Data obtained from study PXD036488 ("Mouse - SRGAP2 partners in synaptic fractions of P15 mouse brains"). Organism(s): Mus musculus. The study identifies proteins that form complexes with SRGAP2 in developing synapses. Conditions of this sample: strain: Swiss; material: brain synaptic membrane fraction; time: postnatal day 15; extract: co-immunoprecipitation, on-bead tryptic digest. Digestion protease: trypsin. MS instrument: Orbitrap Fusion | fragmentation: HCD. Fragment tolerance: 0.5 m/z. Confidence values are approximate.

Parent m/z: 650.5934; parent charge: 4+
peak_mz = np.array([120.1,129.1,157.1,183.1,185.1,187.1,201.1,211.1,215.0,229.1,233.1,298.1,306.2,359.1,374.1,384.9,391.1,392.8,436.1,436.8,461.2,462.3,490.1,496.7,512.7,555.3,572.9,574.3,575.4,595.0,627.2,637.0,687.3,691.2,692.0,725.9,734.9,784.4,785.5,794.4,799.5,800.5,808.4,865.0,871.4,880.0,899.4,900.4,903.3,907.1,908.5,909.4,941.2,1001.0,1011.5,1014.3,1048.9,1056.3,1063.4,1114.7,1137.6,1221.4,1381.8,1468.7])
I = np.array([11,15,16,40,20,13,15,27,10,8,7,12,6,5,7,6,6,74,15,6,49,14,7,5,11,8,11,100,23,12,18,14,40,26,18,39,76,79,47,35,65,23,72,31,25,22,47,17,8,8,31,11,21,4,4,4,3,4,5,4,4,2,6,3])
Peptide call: LAADSHLSRSVEDSFLSPIISQAR (near certain)
Mods: none
Calculated monoisotopic mass: 2598.3402 Da
Error: +1.7 ppm
Backbone bonds with an ion: 13 of 23
Order taken from the database: L1-A2, A3-H6, L7-S8, R9-V11, E12-D13, Q22-R24
Marked peaks:
120.1 immonium F
157.1 a(2)
185.1 b(2)
229.1 y(2)-NH3
298.1 b(6)²⁺
374.1 y(3)
392.8 y(7)²⁺
436.1 y(8)²⁺
461.2 y(4)
462.3 y(4)+i
574.3 y(5)
575.4 y(5)+i
687.3 y(6)
691.2 b(13)²⁺
725.9 b(14)-H2O²⁺
734.9 b(14)²⁺
784.4 y(7)
785.5 y(7)+i
799.5 b(15)-H2O²⁺
808.4 b(15)²⁺
865.0 b(16)²⁺
871.4 y(8)
899.4 b(17)-H2O²⁺
903.3 y(16)²⁺
908.5 b(17)²⁺
1137.6 b(11)
1381.8 b(13)
1468.7 b(14)